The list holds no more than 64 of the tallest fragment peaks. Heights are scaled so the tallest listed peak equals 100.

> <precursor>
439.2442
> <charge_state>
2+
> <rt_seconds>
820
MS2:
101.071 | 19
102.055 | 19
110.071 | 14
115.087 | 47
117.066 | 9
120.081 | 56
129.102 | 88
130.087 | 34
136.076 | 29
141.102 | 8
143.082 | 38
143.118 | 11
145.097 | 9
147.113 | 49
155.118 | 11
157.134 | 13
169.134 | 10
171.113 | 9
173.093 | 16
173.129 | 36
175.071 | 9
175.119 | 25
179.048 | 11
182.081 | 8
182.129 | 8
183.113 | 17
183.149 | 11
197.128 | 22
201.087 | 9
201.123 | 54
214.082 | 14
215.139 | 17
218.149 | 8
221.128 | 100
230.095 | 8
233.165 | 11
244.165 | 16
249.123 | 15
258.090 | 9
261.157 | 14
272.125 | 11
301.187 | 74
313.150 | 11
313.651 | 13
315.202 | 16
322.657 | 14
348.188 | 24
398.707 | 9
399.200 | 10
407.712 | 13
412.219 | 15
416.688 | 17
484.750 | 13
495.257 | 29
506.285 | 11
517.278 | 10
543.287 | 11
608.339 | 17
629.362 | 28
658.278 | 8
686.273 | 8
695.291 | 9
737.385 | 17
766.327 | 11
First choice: TFTVQPGK, probability 25%
Neutral mass: 876.474 Da
Fragment ions: 101.071: immonium Q; 120.081: immonium F; 129.102: y(1)-H2O; 130.087: y(1)-NH3; 147.113: y(1); 221.128: a(2); 249.123: b(2); 301.187: y(3); 412.219: y(4)-NH3; 629.362: y(6)

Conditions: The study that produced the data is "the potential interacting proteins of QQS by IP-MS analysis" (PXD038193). Derived from Arabidopsis thaliana. Recorded for this sample: material: anthers; time: flower stage 12-15; genotype: QQS overexpression (35S:QQS-GFP); extract: anti-GFP immunoprecipitation. Enzyme: trypsin. Acquisition: HCD on LTQ.